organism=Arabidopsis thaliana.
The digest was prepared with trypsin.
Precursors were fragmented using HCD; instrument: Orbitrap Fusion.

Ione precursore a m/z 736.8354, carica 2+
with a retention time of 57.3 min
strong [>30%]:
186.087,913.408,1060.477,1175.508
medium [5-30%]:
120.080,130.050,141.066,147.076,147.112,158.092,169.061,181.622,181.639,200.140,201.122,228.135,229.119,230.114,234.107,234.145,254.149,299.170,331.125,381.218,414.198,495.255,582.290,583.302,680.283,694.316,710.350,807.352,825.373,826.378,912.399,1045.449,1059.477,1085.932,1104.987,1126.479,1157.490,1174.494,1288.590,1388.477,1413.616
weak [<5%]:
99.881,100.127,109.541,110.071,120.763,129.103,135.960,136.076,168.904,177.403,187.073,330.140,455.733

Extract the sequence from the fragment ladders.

The precursor ion (m/z 736.8354, charge 2+) has a neutral mass of 1471.656 Da.

For the y series, read from the C-terminus and start from water plus a proton (19.018):
y1 147.112: +128.094 = K
y2 234.145: +87.033 = S
y3 381.218: +147.073 = F
y4 495.255: +114.037 = N
y5 582.290: +87.035 = S
y6 710.350: +128.060 = Q
y7 825.373: +115.023 = D
y8 912.399: +87.026 = S
y9 1059.477: +147.078 = F
y10 1174.494: +115.017 = D
From the end of the y ladder to the whole peptide (MH+): 298.17 = an open gap

From a start of one proton (1.007), the b ions read from the N-terminal end:
b2 186.087: +185.080 = a gap, perhaps A + N, or G + Q
b3 299.170: +113.083 = L/I
b4 414.198: +115.028 = D

Putting the steps together: [185.080 Da]LDFSDQSNFSK. This is not a full sequence. Any L could be I.

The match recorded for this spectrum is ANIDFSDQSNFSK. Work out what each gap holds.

185.080: AN, 185.080 by calculation
Its calculated mass is 1471.658 Da, and the precursor gives 1471.656.

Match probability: 99%
Ions assigned: 120.080 (imm(F)) | 129.103 (y1-H2O) | 147.112 (y1) | 158.092 (a2) | 169.061 (b2-NH3) | 186.087 (b2) | 200.140 (int NI-CO) | 201.122 (int ID-CO) | 228.135 (int NI) | 229.119 (int ID) | 234.145 (y2) | 299.170 (b3) | 330.140 (int QSN) | 331.125 (int SDQ) | 381.218 (y3) | 414.198 (b4) | 495.255 (y4) | 582.290 (y5) | 710.350 (y6) | 807.352 (y7-H2O) | 825.373 (y7) | 912.399 (y8) | 1059.477 (y9) | 1157.490 (y10-NH3) | 1174.494 (y10)